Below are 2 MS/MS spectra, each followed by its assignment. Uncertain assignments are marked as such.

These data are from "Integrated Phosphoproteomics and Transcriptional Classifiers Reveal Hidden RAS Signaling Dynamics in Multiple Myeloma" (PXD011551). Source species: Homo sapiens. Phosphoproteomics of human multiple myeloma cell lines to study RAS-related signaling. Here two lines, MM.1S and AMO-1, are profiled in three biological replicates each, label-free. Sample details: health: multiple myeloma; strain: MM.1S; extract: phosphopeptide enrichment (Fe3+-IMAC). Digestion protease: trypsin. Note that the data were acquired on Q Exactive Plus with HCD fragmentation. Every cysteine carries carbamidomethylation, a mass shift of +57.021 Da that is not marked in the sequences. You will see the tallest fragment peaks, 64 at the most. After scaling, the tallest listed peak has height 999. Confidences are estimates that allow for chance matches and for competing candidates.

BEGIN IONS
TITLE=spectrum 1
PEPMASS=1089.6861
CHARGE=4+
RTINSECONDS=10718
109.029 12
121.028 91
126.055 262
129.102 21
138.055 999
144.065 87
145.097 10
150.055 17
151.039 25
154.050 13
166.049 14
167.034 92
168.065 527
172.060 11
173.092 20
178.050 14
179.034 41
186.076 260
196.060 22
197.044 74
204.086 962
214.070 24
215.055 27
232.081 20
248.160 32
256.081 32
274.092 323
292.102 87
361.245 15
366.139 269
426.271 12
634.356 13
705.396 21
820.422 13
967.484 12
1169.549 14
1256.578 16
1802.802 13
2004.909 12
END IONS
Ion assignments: no ion series assigned
Top hit: unassigned
Neutral mass: 4354.715 Da

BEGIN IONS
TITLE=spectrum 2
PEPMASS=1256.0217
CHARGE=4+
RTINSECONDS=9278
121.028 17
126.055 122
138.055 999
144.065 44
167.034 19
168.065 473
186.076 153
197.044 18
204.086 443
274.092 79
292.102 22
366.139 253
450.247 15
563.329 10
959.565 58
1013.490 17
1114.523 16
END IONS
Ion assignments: no ion series assigned
Top hit: no peptide assigned
Neutral mass: 5020.058 Da